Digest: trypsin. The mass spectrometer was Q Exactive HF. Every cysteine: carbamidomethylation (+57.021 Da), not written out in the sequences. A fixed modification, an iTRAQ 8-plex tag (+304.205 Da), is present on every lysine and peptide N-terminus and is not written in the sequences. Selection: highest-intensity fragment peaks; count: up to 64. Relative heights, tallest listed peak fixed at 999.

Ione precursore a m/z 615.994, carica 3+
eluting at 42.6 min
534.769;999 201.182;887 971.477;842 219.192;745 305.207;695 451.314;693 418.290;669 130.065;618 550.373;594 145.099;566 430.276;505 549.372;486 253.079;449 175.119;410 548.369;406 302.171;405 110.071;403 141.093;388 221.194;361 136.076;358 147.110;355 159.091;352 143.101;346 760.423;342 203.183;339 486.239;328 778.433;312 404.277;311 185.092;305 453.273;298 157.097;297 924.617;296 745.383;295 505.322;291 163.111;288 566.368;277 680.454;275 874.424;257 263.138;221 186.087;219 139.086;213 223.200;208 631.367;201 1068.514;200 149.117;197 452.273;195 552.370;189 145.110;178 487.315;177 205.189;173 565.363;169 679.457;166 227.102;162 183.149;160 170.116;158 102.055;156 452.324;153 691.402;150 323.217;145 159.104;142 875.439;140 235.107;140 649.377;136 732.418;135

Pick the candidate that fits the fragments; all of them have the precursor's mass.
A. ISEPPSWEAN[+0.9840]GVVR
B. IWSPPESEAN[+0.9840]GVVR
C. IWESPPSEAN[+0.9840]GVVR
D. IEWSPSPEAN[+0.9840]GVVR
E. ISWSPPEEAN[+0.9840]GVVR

Answer: E
Matched b and y ions by option: 5 for A, 5 for B, 4 for C, 4 for D and 12 for E.

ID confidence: 0.98
Assigned peaks: immonium E at 102.055, immonium W at 159.091, y1 at 175.119, b1 at 418.290, y4 at 430.276, y9^2 at 486.239, b2-H2O at 487.315, b2 at 505.322, y10^2 at 534.769, b3 at 691.402, y7 at 745.383, b4-H2O at 760.423, b4 at 778.433, y8 at 874.424, y9 at 971.477, y10 at 1068.514